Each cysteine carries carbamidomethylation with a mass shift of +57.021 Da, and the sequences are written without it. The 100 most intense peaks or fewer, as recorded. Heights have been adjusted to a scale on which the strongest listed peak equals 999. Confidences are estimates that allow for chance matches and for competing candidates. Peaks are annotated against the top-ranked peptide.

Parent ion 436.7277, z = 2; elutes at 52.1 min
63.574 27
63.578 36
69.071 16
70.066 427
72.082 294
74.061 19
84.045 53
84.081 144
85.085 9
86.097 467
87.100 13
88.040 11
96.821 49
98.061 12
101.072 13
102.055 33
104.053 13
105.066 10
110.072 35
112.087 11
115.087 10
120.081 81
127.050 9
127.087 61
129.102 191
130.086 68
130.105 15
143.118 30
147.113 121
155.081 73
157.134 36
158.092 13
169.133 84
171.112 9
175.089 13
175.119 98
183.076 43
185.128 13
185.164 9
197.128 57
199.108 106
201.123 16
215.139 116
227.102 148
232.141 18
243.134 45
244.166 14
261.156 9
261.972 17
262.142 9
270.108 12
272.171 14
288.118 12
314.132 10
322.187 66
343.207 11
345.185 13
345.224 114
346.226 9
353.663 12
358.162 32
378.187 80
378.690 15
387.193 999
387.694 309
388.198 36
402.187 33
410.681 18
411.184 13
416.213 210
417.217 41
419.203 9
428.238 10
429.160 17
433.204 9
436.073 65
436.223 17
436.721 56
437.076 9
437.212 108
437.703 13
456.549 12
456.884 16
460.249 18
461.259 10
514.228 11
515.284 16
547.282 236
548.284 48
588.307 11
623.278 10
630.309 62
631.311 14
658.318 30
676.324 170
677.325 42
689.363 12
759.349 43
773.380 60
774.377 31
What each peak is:
| m/z | ion |
|---|---|
| 387.19 | y7++ |
| 86.10 | L/I immonium |
| 70.07 | P immonium |
| 387.69 | y7++ isotope |
| 72.08 | V immonium |
| 547.28 | y5 |
| 676.32 | y6 |
| 227.10 | int PE |
| 345.22 | y3 |
| 199.11 | int PE-CO |
| 175.12 | y1 |
| 169.13 | a2 |
| 378.19 | y7-H2O++ |
| 773.38 | y7 |
| 197.13 | b2 |
| 84.05 | E-H2O immonium |
| 548.28 | y5 isotope |
| 677.33 | y6 isotope |
| 388.20 | y7++ 2nd isotope |
| 102.06 | E immonium |
| 774.38 | y7 isotope |
| 143.12 | int IG-CO |
| 658.32 | y6-H2O |
| 460.25 | y4 |
| 232.14 | y2 |
| 429.16 | int PESD |
| 378.69 | y7-H2O++ isotope |
| 87.10 | L/I immonium isotope |
| 158.09 | y1-NH3 |
| 88.04 | D immonium |
| 112.09 | R-NH3 immonium |
| 314.13 | int PES |
| 171.11 | int IG |
| 346.23 | y3 isotope |
Best candidate: VPESDIGR
Posterior probability: 99%
Bonds covered: 7 of 7; Order not shown by the fragments: none
Looks chimeric with: IEDVPGDK (2+), giving y1 147.11, b2 243.13, b3 358.16, y4 416.21, y5 515.28, y6 630.31, y7 759.35

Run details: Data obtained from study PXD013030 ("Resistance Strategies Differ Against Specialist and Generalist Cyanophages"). The digest was prepared with trypsin. The peptide ions were fragmented by HCD; the mass spectrometer was Q Exactive.